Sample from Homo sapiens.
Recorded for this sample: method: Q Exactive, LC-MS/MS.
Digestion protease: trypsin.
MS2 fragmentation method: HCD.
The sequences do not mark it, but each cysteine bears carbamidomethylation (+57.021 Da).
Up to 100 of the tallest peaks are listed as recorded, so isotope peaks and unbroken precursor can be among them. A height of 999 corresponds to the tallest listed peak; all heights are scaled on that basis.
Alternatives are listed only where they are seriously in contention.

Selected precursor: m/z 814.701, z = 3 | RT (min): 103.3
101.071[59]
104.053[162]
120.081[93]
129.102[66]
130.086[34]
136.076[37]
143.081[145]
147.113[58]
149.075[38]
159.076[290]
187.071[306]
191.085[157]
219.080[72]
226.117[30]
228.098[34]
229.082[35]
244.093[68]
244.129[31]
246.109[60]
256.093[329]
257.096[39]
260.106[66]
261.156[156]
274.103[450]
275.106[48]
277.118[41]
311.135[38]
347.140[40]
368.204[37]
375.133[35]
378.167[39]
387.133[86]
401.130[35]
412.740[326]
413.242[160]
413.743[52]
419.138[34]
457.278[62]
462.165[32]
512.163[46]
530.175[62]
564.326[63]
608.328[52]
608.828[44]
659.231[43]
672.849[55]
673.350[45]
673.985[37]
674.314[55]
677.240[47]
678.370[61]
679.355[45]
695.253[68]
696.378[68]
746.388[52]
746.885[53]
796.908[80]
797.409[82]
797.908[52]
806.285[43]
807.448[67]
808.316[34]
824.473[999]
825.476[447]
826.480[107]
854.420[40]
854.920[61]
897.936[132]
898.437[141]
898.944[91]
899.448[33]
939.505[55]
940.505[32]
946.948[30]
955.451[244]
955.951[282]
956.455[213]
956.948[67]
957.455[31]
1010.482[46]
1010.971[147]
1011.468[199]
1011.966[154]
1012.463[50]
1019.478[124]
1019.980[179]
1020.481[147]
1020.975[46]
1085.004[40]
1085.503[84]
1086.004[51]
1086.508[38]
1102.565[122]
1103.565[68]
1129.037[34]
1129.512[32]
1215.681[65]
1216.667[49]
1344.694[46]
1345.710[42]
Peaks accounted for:
147.113,y1
261.156,y2
457.278,y4
824.473,y7
412.740,y7++
939.505,y8
1102.565,y9
608.328,y10++
1344.694,y11
672.849,y11++
746.388,y12++
796.908,y13++
854.420,y14++
897.936,y15++
955.451,y16++
1019.478,y17++
1085.004,y18++
187.071,b2
274.103,b3
129.102,y1-H2O
130.086,y1-NH3
244.129,y2-NH3
807.448,y7-NH3
1010.482,y17-H2O++
1010.971,y17-NH3++
256.093,b3-H2O
387.133,b4-H2O
159.076,a2
246.109,a3
191.085,int. SM-CO
219.080,int. SM
244.093,int. QD
260.106,int. MQ
277.118,int. FE
347.140,int. SMQ
368.204,int. PRN
375.133,int. MQD
378.167,int. TFE
419.138,int. DSDT
462.165,int. SMQD
564.326,int. PRNPV
678.370,int. PRNPVN
101.071,Q immonium
104.053,M immonium
120.081,F immonium
136.076,Y immonium
257.096,b3-H2O isotope
275.106,b3 isotope
413.242,y7++ isotope
413.743,y7++ 2nd isotope
608.828,y10++ isotope
673.350,y11++ isotope
746.885,y12++ isotope
797.409,y13++ isotope
797.908,y13++ 2nd isotope
825.476,y7 isotope
826.480,y7 2nd isotope
854.920,y14++ isotope
898.437,y15++ isotope
898.944,y15++ 2nd isotope
899.448,y15++ 3rd isotope
940.505,y8 isotope
955.951,y16++ isotope
956.455,y16++ 2nd isotope
1011.468,y17-NH3++ isotope
1011.966,y17-NH3++ 2nd isotope
1012.463,y17-NH3++ 3rd isotope
1019.980,y17++ isotope
1020.481,y17++ 2nd isotope
1020.975,y17++ 3rd isotope
1085.503,y18++ isotope
1086.004,y18++ 2nd isotope
1086.508,y18++ 3rd isotope
1103.565,y9 isotope
Peptide: DASMQDSDTFEIYDPRNPVNK
Reliability: 99%
Could also be: none in contention
Theoretical neutral mass: 2441.0805 Da; Bond coverage: 16 of 20; Source protein: Spliceosome-associated protein CWC27 homolog (CWC27, Q6UX04); Species: Homo sapiens; Stretches of unproven order: D1-A2, P15-N17, P18-V19